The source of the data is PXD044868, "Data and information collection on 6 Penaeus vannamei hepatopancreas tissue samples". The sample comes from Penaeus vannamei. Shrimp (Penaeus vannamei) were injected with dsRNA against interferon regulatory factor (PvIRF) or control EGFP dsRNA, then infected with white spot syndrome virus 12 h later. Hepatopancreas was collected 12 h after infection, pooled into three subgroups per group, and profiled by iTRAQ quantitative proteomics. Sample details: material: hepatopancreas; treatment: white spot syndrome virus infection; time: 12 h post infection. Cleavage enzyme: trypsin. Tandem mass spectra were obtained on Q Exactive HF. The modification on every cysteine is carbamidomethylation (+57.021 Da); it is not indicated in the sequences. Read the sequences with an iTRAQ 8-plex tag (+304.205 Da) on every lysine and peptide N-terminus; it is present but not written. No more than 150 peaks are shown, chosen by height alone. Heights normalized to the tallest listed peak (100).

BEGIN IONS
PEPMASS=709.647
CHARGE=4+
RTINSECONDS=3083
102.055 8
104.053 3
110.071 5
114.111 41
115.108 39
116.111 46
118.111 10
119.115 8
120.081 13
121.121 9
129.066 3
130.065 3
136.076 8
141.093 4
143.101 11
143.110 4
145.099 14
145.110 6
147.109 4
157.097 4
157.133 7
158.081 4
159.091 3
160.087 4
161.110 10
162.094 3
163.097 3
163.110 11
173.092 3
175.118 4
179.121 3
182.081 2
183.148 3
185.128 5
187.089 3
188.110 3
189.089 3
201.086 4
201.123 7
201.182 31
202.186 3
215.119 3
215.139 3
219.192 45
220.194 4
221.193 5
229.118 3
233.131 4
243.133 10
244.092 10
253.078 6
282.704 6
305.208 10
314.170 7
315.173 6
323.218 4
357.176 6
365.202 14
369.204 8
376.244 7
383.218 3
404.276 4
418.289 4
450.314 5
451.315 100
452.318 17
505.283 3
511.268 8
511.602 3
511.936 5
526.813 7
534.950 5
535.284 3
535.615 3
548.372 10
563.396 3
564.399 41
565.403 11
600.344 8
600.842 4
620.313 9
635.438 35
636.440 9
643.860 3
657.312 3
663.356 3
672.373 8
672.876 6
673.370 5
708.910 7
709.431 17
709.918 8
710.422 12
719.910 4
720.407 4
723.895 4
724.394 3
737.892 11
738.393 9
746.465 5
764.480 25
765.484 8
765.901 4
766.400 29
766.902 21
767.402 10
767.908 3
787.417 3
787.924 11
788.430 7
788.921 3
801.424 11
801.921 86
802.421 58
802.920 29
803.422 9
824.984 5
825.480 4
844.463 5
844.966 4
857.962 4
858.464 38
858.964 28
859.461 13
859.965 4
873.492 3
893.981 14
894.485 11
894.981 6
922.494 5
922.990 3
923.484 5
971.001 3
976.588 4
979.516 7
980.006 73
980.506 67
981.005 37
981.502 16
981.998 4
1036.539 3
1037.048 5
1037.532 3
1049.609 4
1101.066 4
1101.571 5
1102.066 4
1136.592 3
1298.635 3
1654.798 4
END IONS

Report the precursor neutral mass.
Multiplying (m/z − 1.00728) by 4 gives a neutral mass of 2834.559 Da.

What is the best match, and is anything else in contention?
  AEDKFSGMGAIAGDIEAIK - very strong, 99%

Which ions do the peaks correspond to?
mz,ion
451.315,y1
801.921,b10++
980.006,b14++
980.506,b14++ iso1
802.421,b10++ iso1
116.111,tag reporter
114.111,tag reporter
564.399,y2
115.108,tag reporter
858.464,b11++
981.005,b14++ iso2
635.438,y3
802.920,b10++ iso2
766.400,b9++
858.964,b11++ iso1
764.480,y4
766.902,b9++ iso1
452.318,y1 iso1
981.502,b14++ iso3
893.981,b12++
859.461,b11++ iso2
894.485,b12++ iso1
737.892,b8++
565.403,y2 iso1
243.133,IE internal
244.092,AGD internal
767.402,b9++ iso2
118.111,tag reporter
121.121,tag reporter
620.313,b3
636.440,y3 iso1
803.422,b10++ iso3
738.393,b8++ iso1
119.115,tag reporter
765.484,y4 iso1
672.373,b7++
600.344,b5++
102.055,imm. E
314.170,IEA internal
376.244,b1
526.813,b4++
157.133,AI-CO internal
201.123,DI-CO internal
357.176,IAGD internal
894.981,b12++ iso2
672.876,b7++ iso1
282.704,y2++
922.494,b13++
1037.048,b15++ iso1
185.128,AI internal
923.484,b13++ iso2
1101.571,b16++ iso1
746.465,y4-H2O
201.086,EA internal
1101.066,b16++
600.842,b5++ iso1
859.965,b11++ iso3
1102.066,b16++ iso2
1049.609,y7
643.860,b6++
922.990,b13++ iso1
971.001,b14-H2O++
229.118,DI internal
129.066,GA internal
104.053,imm. M
767.908,b9++ iso3
1036.539,b15++
1136.592,b17++
215.139,IE-CO internal
173.092,EA-CO internal